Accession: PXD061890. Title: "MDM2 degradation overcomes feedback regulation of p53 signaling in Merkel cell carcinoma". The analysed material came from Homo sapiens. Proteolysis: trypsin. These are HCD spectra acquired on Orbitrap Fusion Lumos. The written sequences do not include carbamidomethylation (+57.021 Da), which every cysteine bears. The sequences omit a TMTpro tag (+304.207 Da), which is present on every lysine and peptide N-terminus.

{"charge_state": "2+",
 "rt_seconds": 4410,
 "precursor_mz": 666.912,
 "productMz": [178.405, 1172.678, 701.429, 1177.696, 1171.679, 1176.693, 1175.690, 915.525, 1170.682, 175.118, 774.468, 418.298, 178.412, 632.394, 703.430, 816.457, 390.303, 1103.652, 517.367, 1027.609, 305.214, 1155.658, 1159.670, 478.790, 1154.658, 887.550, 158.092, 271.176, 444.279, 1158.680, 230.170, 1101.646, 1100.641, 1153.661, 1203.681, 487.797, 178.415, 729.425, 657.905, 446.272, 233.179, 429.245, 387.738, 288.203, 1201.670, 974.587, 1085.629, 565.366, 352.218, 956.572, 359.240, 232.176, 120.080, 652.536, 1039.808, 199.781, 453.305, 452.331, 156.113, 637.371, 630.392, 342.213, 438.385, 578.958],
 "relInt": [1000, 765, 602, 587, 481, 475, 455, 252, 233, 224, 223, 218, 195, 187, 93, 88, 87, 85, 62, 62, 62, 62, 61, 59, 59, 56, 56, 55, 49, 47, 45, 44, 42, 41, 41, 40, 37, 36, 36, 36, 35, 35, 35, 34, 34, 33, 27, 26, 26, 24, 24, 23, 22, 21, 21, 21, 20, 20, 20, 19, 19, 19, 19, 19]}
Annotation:
158.092 → y1-NH3
175.118 → y1
271.176 → y2-NH3
288.203 → y2
305.214 → cleaved tag
342.213 → y3-NH3
359.240 → y3
390.303 → a1
418.298 → b1
429.245 → y4-NH3
446.272 → y4
517.367 → b2
630.392 → y6
632.394 → b3
657.905 → parent-H2O^2+
701.429 → y7
703.430 → b4
774.468 → b5
816.457 → y8
887.550 → b6
915.525 → y9
956.572 → b7-H2O
974.587 → b7
1027.609 → b8-H2O
Candidate: IVDAALSALR (confidence 99%)
Intensity explained: 33%
Cleavages seen: 9 of 9
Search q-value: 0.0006
From protein: Protein disulfide-isomerase A6 (PDIA6, Q15084)
Species: Homo sapiens
Measured neutral mass: 1331.809 Da
Cleavage: one end was not made by the enzyme